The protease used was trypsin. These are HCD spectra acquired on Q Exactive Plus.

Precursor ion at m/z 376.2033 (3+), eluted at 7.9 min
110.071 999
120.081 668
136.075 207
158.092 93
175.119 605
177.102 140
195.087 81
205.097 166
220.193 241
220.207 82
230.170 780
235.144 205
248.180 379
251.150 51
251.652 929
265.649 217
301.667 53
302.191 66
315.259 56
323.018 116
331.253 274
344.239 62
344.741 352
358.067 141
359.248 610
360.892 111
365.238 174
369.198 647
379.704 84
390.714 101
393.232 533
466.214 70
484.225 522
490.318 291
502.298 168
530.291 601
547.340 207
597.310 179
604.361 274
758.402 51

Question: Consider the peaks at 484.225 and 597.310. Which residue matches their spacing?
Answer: A difference of 113.085 is observed; it matches leucine or isoleucine (L/I), residue mass 113.084.

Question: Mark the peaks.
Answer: 110.071 is immonium H, 136.075 is immonium Y, 158.092 is y1-NH3, 175.119 is y1, 195.087 is int. GH, 230.170 is whole tag, 251.150 is int. HL, 265.649 is b2^2+, 365.238 is a1, 369.198 is y3, 379.704 is b4^2+, 393.232 is b1, 466.214 is y4-H2O, 484.225 is y4, 502.298 is a2, 530.291 is b2, 597.310 is y5, 758.402 is b4

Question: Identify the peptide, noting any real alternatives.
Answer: (tmt)-YHLDGHR - confident, 99%

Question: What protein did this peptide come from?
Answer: DNA helicase UvrD (E8L03_15535, A0ABX6NKU3), residues 276 to 282 (shared; other genes: 1).